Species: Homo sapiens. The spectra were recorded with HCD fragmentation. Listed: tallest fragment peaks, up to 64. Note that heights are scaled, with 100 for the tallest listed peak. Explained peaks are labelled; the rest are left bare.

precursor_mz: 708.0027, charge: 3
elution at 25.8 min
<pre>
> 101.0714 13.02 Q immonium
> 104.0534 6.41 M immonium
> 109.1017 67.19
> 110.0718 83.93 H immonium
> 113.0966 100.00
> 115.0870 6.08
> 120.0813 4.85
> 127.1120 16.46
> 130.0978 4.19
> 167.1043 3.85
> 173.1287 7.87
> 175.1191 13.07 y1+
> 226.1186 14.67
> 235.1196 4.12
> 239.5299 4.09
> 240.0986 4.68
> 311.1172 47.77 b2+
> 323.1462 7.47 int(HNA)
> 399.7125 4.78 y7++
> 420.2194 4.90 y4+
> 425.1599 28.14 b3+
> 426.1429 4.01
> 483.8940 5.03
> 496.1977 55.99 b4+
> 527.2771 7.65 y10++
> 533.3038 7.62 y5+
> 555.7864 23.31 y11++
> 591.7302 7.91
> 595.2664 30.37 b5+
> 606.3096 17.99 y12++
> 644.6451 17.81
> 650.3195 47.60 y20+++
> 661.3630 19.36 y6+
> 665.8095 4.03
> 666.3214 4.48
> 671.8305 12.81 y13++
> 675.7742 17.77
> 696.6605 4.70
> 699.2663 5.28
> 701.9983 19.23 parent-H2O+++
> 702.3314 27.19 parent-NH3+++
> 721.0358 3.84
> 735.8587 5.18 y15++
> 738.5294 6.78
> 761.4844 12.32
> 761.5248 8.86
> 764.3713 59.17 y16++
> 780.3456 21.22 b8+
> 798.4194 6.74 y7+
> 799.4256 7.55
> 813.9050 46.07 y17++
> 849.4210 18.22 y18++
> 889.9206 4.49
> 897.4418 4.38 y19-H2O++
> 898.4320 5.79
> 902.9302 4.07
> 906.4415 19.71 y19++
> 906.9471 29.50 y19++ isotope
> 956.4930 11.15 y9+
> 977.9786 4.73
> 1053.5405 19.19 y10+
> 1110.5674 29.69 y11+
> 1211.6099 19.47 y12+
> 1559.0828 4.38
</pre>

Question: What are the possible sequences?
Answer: {"(ac)-MHNAVGGAMTGPGTHQLSSAR": "very strong"}